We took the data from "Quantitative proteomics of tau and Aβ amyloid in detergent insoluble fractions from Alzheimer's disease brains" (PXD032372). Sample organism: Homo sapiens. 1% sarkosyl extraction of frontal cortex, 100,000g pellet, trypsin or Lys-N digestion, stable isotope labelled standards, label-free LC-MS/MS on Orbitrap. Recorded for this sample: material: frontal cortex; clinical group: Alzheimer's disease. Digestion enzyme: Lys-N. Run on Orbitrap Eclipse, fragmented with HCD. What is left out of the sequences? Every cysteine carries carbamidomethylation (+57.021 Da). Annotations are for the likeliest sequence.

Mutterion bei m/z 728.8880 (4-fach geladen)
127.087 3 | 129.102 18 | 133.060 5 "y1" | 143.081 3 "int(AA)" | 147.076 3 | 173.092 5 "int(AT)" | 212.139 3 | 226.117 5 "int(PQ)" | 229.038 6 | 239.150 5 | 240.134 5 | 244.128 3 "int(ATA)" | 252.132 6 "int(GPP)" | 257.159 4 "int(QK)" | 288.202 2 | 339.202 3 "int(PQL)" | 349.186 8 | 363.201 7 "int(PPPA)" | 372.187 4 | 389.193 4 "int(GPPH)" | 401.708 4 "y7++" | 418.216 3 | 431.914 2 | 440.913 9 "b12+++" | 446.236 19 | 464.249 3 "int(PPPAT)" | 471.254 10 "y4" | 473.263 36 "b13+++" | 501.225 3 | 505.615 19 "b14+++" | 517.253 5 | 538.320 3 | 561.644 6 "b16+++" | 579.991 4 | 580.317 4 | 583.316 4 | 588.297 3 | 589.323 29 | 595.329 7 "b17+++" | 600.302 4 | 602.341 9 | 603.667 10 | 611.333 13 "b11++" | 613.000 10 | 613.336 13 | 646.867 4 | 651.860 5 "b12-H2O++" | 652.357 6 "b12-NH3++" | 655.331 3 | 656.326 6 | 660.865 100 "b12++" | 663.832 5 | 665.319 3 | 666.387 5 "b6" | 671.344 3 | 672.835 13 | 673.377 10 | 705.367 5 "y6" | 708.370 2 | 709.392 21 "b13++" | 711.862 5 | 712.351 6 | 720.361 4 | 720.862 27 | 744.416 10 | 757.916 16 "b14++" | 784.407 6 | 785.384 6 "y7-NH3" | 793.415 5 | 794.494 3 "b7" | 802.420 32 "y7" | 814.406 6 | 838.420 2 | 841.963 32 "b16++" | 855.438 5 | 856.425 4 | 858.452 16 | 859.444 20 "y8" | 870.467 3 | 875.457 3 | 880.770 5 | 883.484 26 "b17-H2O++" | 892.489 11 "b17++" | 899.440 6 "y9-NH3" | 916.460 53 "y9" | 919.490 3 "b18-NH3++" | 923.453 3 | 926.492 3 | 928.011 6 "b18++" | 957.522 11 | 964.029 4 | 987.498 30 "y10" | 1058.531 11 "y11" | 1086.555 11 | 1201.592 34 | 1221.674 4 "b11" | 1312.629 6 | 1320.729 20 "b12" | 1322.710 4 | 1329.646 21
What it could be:
1. KPQLAQKPSQDVPPPATAAAGGPPHPQLN, good
Molecular formula: C129H206N38O39
Calculated monoisotopic mass: 2911.5304 Da
Error: -2.6 ppm
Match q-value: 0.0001
Organism: Homo sapiens
Measured neutral mass: 2911.523 Da
Order not shown by the fragments: K1-Q6, P8-D11, P15-A16, P24-H25, P26-L28